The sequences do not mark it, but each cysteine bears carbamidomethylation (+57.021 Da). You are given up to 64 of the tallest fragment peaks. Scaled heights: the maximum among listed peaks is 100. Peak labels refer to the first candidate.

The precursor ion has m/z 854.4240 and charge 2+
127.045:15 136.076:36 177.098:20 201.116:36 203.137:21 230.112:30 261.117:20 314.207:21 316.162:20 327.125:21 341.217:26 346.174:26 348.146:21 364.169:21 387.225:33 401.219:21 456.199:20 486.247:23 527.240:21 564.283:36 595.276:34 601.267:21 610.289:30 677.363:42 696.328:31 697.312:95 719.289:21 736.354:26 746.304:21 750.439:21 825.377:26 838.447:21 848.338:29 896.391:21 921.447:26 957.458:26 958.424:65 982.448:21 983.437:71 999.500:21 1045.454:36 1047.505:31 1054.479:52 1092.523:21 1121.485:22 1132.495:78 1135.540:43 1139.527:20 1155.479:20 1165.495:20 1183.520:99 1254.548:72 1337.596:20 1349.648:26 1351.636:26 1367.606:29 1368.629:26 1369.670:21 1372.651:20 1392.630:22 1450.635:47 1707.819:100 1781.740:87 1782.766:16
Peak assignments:
y(6)+: 696.328
y(7)+ +E: 825.377
y(8)+ +A: 896.391
y(9)+ +S: 983.437
y(10)+ +A: 1054.479
y(11)+ +E: 1183.520
y(12)+ +A: 1254.548
y(13)+ +L: 1367.606
b(4)+: 341.217
y(11)-H2O+: 1165.495
y(13)-H2O+: 1349.648
Peptide candidates:
1. LGGLLAEASAEEDFTGK, probability 99%
Molecular formula: C74H118N18O28 | Calculated mass: 1706.8363 Da | Explained intensity: 22% | Bond coverage: 8 of 16 | Protein's organism: Cucumis melo

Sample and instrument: The specimen is from Cucumis melo var. momordica. Sample conditions: material: phloem sap extracellular vesicles. The sample was digested using trypsin. MS/MS acquired on TripleTOF 5600.